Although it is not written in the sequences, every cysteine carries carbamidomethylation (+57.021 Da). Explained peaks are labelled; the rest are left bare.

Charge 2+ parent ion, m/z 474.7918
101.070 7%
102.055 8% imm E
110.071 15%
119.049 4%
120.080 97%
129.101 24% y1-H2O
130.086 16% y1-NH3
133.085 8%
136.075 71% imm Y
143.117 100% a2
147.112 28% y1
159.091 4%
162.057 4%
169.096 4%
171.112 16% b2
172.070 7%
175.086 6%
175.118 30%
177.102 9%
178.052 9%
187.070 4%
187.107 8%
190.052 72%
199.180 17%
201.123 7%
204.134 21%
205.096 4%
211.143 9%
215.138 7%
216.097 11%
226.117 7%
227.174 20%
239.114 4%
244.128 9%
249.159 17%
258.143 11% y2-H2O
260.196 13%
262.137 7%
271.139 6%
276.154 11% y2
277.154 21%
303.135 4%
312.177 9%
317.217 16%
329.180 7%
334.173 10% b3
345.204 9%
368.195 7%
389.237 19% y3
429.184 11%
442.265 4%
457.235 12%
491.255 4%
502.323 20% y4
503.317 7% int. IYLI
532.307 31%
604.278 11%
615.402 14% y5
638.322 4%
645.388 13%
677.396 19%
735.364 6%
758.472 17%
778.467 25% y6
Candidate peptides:
* GIYLILEK | 0.99
Mods: none | Elemental formula: C46H77N9O12 | Precursor error: -0.1 ppm | Precursor neutral mass: 947.569 Da | Residues the ladder does not order: G1-I2

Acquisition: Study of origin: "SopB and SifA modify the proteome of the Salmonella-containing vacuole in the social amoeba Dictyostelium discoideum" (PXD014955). The study covers Dictyostelium discoideum and Salmonella enterica subsp. enterica serovar Typhimurium str. 14028S. Cleavage enzyme: trypsin. Which instrument and fragmentation? Q Exactive and HCD.